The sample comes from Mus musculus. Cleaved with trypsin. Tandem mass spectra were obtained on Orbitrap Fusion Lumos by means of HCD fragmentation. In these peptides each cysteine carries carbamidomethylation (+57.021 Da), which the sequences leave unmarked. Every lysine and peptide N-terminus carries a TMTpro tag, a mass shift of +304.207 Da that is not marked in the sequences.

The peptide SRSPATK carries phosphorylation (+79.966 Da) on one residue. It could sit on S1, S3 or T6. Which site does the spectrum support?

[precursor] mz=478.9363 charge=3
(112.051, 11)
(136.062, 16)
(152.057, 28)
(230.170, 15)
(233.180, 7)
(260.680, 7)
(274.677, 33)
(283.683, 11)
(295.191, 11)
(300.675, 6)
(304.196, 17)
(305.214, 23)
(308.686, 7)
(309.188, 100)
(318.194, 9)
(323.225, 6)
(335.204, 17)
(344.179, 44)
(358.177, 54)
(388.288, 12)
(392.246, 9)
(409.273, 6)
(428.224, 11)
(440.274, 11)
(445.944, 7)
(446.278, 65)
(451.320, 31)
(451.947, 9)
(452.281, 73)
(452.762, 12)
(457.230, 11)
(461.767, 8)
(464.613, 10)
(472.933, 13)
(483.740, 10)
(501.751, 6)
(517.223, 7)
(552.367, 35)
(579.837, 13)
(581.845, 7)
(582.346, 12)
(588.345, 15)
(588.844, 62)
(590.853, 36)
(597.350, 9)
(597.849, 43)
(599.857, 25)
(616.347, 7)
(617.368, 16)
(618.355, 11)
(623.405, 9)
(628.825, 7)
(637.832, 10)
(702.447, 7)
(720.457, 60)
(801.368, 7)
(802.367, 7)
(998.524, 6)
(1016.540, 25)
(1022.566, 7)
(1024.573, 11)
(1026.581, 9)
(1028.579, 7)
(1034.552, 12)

The modification is assigned to S3: SRS(+79.97)PATK. Localization to S3 is in line with b2^2+ at 274.677 and b1 at 392.246; localization to S1 is not. Modification at S3 explains b3^2+ at 358.177, y2 at 552.367 and y4 at 720.457; modification at T6 does not.

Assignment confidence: 0.99
Labelled peaks: y1 451.320 | y2 552.367 | y3 623.405 | y4 720.457 | b1 392.246 | b2^2+ 274.677 | b3^2+ 358.177 | y4-H2O 702.447 | b3-H3PO4 617.368 | b3-H3PO4^2+ 309.188 | b6-H2O^2+ 483.740 | parent-H3PO4^3+ 446.278 | parent-H2O^3+ 472.933 | tag ion 305.214